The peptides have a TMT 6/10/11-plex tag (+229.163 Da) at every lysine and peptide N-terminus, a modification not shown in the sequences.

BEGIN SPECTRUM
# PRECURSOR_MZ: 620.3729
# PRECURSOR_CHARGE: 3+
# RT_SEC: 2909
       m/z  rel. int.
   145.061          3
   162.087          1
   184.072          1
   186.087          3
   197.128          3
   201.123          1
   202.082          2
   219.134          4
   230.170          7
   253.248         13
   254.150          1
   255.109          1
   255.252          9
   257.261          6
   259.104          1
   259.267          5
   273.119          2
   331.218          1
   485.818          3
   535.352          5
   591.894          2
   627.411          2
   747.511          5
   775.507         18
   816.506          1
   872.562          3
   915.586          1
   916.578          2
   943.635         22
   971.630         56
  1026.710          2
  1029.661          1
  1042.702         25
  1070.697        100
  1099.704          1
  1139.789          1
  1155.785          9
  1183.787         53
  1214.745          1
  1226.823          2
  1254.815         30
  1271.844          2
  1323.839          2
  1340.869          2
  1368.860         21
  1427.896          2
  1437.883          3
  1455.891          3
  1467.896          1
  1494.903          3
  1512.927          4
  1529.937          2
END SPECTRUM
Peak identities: y2 (219.134), b1 (331.218), b3 (775.507), b4 (872.562), b5 (971.630), b6 (1070.697), b7 (1183.787), b8 (1254.815), b9 (1368.860), b10 (1455.891), b11 (1512.927), y2-18 (201.123), b10-18 (1437.883), b11-18 (1494.903), a3 (747.511), a5 (943.635), a6 (1042.702), a7 (1155.785), a8 (1226.823), a9 (1340.869), a10 (1427.896), internal SG (145.061), internal NS-18 (184.072), internal AN (186.087), internal PV (197.128), internal NS (202.082), internal ANS-18 (255.109), internal NSG (259.104), internal ANS (273.119), whole tag (230.170)
Candidate peptides:
- TSKPVVIANSGQLS: very strong, 99%
Mods: only the fixed ones
Elemental formula: C76[13C]8H145N19[15N]2O25
Monoisotopic mass: 1858.0930 Da
Cleavages seen: 11 of 13
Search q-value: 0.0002
Precursor neutral mass: 1858.097 Da
Residues whose order the peaks leave open: S2-K3, L13-S14

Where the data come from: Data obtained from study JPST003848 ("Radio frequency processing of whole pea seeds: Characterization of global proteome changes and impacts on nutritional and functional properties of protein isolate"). The sample was sourced from Lathyrus oleraceus subsp. oleraceus. Sample details: material: seed protein isolate. The digestion used trypsin. Instrument = Q Exactive.